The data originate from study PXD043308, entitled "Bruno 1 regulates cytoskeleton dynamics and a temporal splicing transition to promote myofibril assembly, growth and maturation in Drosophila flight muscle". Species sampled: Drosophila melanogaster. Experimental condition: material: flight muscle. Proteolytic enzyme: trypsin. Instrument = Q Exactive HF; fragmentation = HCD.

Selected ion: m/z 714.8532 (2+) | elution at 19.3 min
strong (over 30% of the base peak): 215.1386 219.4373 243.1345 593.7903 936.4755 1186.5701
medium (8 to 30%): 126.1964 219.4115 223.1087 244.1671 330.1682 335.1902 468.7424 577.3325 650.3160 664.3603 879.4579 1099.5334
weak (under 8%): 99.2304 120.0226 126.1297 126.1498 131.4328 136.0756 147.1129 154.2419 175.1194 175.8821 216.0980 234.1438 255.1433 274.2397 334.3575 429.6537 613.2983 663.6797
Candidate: IESYGSQSGK[Carbamidomethyl]TSK
P(correct): 75%
Competing matches: nothing close
Identified fragments: imm(Y) = 136.0756 | y1 = 147.1129 | a2 = 215.1386 | internal SQ = 216.0980 | y2 = 234.1438 | b2 = 243.1345 | b3 = 330.1682 | y3 = 335.1902 | y9++ = 468.7424 | y5 = 577.3325 | y11++ = 593.7903 | y6 = 664.3603 | y8 = 879.4579 | y9 = 936.4755 | y10 = 1099.5334 | y11 = 1186.5701